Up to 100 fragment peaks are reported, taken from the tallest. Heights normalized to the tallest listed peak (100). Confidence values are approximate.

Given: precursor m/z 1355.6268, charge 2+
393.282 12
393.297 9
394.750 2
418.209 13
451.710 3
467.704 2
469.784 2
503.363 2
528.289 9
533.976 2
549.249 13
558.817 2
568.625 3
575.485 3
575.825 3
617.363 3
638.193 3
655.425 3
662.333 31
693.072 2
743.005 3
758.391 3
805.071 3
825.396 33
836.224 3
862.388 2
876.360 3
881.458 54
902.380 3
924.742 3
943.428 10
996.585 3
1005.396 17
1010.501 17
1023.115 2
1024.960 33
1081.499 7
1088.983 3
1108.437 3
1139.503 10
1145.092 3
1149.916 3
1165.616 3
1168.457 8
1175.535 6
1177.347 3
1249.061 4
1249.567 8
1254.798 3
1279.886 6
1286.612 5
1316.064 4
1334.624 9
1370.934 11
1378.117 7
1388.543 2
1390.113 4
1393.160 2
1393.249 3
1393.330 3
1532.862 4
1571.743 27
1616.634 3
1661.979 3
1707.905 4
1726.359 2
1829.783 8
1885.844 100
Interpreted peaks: 528.289 y4; 881.458 y7; 1010.501 y8; 1286.612 y10; 1571.743 y13; 1885.844 y16; 943.428 y16++; 1024.960 y17++; 1081.499 y18++; 1175.535 y20++; 1249.061 y21++; 418.209 b4; 549.249 b5; 662.333 b6; 825.396 b7; 1139.503 b10; 1829.783 b16; 1249.567 y21++ isotope
Proposed sequence: [Carbamyl]-GIFGMIYPGC[Carbamidomethyl]PSTFEEPQQPQQR - 90%
Molecular formula: C119H176N32O37S2 | Calculated mass: 2709.2316 Da | Error: +2.8 ppm | Bonds covered: 11 of 22

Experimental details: The protease here was trypsin. Acquisition details: instrument LTQ Orbitrap, fragmentation CID.